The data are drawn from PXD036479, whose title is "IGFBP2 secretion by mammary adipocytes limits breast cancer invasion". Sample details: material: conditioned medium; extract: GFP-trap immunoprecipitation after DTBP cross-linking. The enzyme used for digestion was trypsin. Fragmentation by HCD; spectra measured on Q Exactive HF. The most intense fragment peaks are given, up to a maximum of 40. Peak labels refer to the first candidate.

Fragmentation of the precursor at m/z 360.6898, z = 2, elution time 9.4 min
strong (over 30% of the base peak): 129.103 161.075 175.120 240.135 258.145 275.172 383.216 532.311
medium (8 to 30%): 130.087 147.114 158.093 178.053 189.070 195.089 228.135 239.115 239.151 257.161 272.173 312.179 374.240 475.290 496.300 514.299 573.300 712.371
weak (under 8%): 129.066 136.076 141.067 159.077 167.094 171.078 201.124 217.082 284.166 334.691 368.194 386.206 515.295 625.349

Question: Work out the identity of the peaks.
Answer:
- 147.114: y1 +K
- 275.172: y2 +Q
- 374.240: y3 +V
- 475.290: y4 +T
- 532.311: y5 +G
- 189.070: b2 +GM
- 129.103: y1-H2O
- 130.087: y1-NH3
- 257.161: y2-H2O
- 258.145: y2-NH3
- 514.299: y5-H2O
- 161.075: a2
- 141.067: GT-H2O internal
- 159.077: GT internal
- 201.124: TV internal
- 228.135: VQ internal
- 386.206: GTVQ internal

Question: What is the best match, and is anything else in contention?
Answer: GMGTVQK (confidence 99%)

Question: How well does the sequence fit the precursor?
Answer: Since the calculated m/z is 360.6891, the error works out to +2.0 ppm.

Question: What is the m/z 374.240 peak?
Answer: m/z 374.240 is identified as y3, representing the last 3 residues (VQK), charge 1+.

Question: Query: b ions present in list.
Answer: b2.

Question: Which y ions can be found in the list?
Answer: y1, y2, y3, y4 and y5.